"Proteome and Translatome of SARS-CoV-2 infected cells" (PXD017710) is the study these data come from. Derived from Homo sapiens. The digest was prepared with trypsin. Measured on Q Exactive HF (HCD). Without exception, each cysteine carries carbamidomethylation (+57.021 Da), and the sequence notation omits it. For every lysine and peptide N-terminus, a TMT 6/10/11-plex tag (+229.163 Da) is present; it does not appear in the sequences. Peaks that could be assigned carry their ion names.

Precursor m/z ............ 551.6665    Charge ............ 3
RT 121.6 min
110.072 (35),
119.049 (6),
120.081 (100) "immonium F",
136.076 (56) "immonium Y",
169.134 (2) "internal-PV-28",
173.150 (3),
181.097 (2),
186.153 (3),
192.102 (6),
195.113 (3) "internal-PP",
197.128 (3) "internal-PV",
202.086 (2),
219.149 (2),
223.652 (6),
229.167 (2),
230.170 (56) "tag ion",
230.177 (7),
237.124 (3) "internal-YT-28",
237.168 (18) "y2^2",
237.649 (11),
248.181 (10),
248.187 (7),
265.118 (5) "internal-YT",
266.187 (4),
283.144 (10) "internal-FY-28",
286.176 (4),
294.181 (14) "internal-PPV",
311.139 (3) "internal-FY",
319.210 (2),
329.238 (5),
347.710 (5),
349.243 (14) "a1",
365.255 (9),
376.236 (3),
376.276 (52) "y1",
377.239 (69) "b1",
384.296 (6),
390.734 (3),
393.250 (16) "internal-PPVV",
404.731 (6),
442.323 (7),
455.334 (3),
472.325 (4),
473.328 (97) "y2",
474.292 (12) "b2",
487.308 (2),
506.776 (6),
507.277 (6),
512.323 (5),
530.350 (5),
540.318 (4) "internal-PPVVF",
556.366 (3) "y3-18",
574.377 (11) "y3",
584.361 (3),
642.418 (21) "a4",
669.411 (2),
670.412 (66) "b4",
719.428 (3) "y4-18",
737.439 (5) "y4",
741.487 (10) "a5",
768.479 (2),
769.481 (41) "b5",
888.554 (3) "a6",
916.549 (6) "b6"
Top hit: FPPVVFYTPK
Reliability: 99%
Lower-ranked matches: none
Modified residues: only the fixed ones
Formula: C78[13C]8H127N13[15N]2O17
Precursor mass error: +2.0 ppm
Protein match: Pre-mRNA-processing-splicing factor 8 (PRPF8, Q6P2Q9)
Position in protein: 1311-1320
Taxon: Homo sapiens
Measured neutral mass: 1651.978 Da
Order taken from the database: P3-V4